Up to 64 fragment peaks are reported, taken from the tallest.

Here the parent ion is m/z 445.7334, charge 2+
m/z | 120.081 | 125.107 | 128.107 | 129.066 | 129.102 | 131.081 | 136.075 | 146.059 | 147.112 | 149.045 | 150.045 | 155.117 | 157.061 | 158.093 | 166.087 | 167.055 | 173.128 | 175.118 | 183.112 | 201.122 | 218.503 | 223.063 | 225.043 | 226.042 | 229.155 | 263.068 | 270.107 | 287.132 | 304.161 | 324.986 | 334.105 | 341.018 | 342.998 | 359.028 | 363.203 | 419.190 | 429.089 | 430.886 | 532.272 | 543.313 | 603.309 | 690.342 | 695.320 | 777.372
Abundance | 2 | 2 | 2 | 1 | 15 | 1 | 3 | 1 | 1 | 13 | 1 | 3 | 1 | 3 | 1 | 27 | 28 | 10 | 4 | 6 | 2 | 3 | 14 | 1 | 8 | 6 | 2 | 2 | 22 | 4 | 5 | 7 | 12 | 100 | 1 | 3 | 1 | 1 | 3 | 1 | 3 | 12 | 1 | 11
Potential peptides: {"LSSALDER": "99%"}
PTMs: none
Calculated monoisotopic mass: 889.4505 Da
Intensity explained: 30%
Bonds covered: 7 of 7
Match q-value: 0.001
From protein: Glutaminase GtaA (AFUA_3G07030, Q4WWT9)
Precursor neutral mass: 889.452 Da
Residues whose order the peaks leave open: none
Assignments: 158.093 y1-NH3 | 173.128 a2 | 175.118 y1 | 183.112 b2-H2O | 201.122 b2 | 287.132 y2-NH3 | 304.161 y2 | 419.190 y3 | 532.272 y4 | 603.309 y5 | 690.342 y6 | 777.372 y7

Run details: Proteins were subjected to digestion with trypsin. Source instrument: Q Exactive HF.